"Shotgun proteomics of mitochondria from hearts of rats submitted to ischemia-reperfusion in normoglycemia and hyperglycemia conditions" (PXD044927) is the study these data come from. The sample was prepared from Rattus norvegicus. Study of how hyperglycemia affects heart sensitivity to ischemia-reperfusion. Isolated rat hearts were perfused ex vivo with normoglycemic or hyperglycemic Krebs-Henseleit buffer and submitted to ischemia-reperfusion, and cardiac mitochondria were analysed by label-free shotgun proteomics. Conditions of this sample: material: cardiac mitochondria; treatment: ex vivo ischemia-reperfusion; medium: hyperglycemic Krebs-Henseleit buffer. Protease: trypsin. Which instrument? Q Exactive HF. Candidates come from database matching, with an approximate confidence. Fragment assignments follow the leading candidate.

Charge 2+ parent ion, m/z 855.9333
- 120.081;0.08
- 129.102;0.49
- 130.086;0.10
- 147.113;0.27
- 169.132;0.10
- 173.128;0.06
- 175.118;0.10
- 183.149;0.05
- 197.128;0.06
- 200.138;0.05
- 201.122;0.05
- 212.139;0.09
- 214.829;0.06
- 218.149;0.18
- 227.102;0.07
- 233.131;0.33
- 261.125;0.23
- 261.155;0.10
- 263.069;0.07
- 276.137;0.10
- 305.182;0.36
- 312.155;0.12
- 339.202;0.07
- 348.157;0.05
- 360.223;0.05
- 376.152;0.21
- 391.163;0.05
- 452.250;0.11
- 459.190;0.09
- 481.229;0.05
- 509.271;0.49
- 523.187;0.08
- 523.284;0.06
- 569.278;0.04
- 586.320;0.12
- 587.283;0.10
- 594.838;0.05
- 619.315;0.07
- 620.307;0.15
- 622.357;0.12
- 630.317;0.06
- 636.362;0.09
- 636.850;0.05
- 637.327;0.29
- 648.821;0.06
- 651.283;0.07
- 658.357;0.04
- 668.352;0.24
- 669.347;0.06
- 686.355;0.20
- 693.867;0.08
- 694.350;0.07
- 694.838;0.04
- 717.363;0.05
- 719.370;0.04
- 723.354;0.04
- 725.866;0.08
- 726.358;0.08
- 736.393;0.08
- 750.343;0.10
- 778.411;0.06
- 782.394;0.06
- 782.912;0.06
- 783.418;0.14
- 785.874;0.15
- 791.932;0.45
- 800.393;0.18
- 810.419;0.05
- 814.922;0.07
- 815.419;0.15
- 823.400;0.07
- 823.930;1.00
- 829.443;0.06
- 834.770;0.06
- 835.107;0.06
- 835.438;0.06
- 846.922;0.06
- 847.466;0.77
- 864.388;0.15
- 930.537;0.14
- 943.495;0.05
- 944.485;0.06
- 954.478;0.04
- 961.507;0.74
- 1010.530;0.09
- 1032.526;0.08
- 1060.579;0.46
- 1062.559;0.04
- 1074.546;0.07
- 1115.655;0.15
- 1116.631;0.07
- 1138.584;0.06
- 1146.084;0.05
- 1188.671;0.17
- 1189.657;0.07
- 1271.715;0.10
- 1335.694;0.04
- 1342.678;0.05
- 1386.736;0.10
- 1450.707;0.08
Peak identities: 823.930: precursor-CH4SO²⁺; 847.466: y8; 961.507: y9; 129.102: y1-H2O; 509.271: y5; 1060.579: y10; 305.182: y3; 233.131: a2; 637.327: y6; 147.113: y1; 668.352: y12²⁺; 261.125: b2; 376.152: b3; 686.355: b6-CH4SO; 800.393: b7-CH4SO; 218.149: y2; 1188.671: y11; 864.388: b7; 620.307: y6-NH3; 586.320: y11-NH3²⁺; 312.155: b3-CH4SO; 452.250: y4; 750.343: b6; 276.137: internal M[Oxidation]K; 1271.715: y12-CH4SO; 130.086: y1-NH3; 587.283: b5-CH4SO; 1386.736: y13-CH4SO; 459.190: b4-CH4SO; 1010.530: b9-CH4SO; 693.867: y13-CH4SO²⁺; 725.866: y13²⁺; 523.187: b4; 120.081: Imm-F; 263.069: internal DM[Oxidation]; 339.202: internal PIQ; 651.283: b5; 619.315: y6-H2O; 944.485: y9-NH3; 197.128: b2-CH4SO; 846.922: precursor-H2O²⁺; 1138.584: b10-CH4SO; 829.443: y8-H2O; 630.317: b11²⁺; 391.163: internal DM[Oxidation]K; 717.363: y13-NH3²⁺; 481.229: b8²⁺; 200.138: y2-H2O; 943.495: y9-H2O; 201.122: y2-NH3; 594.838: y11²⁺; 1342.678: b12-CH4SO; 348.157: a3; 1335.694: y12; 694.838: b12-H2O²⁺
Likeliest peptide: M[Oxidation]LDM[Oxidation]KVNPIQGFSAK [0.99]
Modifications: oxidation on M1 and oxidation on M4 | Chemical formula: C74H123N19O23S2 | Monoisotopic mass: 1709.8481 Da | Error: +2.3 ppm | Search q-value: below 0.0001